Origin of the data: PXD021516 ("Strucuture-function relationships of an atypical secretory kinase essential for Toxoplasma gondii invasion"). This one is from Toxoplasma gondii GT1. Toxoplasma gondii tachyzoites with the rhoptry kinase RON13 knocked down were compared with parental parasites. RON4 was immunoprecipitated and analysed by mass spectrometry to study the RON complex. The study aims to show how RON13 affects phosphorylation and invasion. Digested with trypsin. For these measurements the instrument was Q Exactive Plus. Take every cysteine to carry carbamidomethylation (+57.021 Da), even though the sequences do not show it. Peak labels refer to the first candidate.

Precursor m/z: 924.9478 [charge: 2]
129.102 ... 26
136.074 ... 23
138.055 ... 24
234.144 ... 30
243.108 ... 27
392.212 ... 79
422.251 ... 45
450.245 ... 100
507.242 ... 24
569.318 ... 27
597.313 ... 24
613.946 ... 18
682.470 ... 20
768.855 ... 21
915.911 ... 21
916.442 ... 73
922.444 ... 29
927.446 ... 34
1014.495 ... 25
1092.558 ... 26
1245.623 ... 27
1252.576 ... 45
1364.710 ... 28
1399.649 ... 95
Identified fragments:
129.102	y1-H2O
234.144	y2
392.212	y4
422.251	a5
450.245	b5
507.242	y5
569.318	a6
597.313	b6
768.855	y14++
916.442	p-NH3++
922.444	y9
927.446	b9
1092.558	y11
1252.576	y12
1399.649	y13
Candidates:
1) ALGAHFCAVSTNLDGTSK | confident, 99%
Calculated mass: 1847.8836 Da; Precursor mass error: -1.4 ppm